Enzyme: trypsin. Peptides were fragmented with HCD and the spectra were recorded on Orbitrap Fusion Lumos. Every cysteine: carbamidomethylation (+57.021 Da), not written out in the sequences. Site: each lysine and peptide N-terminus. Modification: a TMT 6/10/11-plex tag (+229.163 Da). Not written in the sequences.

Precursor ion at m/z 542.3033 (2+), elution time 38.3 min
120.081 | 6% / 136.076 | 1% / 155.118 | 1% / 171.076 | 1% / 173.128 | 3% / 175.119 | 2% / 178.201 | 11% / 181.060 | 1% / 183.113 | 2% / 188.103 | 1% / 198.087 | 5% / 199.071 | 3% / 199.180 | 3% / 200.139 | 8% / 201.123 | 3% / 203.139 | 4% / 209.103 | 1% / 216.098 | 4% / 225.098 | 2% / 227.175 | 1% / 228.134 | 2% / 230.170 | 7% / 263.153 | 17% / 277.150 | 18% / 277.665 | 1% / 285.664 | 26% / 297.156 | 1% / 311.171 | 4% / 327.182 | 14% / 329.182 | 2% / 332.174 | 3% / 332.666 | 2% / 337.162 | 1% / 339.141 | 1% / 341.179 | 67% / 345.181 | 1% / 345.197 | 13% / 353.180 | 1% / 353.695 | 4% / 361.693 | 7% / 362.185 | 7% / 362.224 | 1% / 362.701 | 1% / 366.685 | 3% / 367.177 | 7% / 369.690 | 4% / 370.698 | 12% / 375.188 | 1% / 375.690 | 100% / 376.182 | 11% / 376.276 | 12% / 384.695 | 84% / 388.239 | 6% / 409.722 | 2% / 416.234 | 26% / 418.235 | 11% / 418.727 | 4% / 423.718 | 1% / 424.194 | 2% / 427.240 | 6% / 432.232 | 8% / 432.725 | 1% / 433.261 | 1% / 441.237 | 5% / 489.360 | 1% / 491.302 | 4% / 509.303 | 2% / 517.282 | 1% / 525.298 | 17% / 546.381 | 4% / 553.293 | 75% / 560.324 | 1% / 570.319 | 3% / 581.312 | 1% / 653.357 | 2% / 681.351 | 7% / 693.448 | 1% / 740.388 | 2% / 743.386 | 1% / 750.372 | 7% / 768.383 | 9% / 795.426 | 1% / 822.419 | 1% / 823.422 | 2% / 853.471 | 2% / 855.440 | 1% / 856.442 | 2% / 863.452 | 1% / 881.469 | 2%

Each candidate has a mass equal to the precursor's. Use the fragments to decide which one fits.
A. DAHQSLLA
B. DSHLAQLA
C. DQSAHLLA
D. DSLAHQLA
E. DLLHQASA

Candidate A.

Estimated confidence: probable
Matched peaks: 375.690 is b5-18^2; 384.695 is b5^2; 553.293 is b3; 341.179 is b4^2; 416.234 is b2; 525.298 is a3; 345.197 is b1; 376.182 is b5-17^2; 768.383 is b5; 432.232 is b6-18^2; 230.170 is cleaved tag; 681.351 is b4; 361.693 is y7-17^2; 750.372 is b5-18; 388.239 is a2; 198.087 is int(QS-18); 441.237 is b6^2; 203.139 is y2; 216.098 is int(QS); 311.171 is int(QSL-18); 173.128 is int(SL-28); 332.174 is b4-18^2; 201.123 is int(SL); 199.180 is int(LL-28); 853.471 is a6; 332.666 is b4-17^2; 329.182 is int(QSL); 183.113 is int(SL-18); 740.388 is a5; 424.194 is int(AHQS); 653.357 is a4; 881.469 is b6; 432.725 is b6-17^2; 209.103 is int(AH); 227.175 is int(LL); 188.103 is int(QS-28); 863.452 is b6-18; 337.162 is int(AHQ)